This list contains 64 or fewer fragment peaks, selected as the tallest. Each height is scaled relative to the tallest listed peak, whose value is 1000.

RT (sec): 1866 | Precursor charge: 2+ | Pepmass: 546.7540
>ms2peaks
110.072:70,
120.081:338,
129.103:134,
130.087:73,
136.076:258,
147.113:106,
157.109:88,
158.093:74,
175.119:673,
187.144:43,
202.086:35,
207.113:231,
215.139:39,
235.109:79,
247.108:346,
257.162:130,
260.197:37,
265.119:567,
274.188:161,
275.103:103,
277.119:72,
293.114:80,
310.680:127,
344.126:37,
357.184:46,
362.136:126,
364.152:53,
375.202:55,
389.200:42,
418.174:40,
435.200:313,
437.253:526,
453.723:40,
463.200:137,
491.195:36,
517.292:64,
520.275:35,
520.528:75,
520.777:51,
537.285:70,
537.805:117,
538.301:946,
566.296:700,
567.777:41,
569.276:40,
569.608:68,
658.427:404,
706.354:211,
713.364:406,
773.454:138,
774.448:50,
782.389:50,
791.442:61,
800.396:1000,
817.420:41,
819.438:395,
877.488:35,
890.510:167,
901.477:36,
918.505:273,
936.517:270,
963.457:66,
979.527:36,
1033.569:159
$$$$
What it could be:
1. EYSFEYVR [0.99]
Modified residues: none; Formula: C51H69N11O16; Precursor mass error: +1.0 ppm; Share of listed intensity explained: 51%; Bond coverage: 7 of 7; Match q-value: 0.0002; Protein's organism: Homo sapiens; Neutral mass: 1091.493 Da; Order not fixed by the main ion series: none
Ion assignments: 120.081 (immonium F), 136.076 (immonium Y), 157.109 (y1-H2O), 158.093 (y1-NH3), 175.119 (y1), 207.113 (int SF-CO), 235.109 (int SF), 257.162 (y2-NH3), 265.119 (a2), 274.188 (y2), 275.103 (b2-H2O), 277.119 (int FE), 293.114 (b2), 357.184 (y5++), 362.136 (b3-H2O), 364.152 (int SFE), 437.253 (y3), 566.296 (y4), 713.364 (y5), 782.389 (y6-H2O), 800.396 (y6), 963.457 (y7)

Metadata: The sample comes from Homo sapiens. The peptides come from proteins digested with trypsin. Fragmentation by HCD; spectra measured on Orbitrap Fusion Lumos.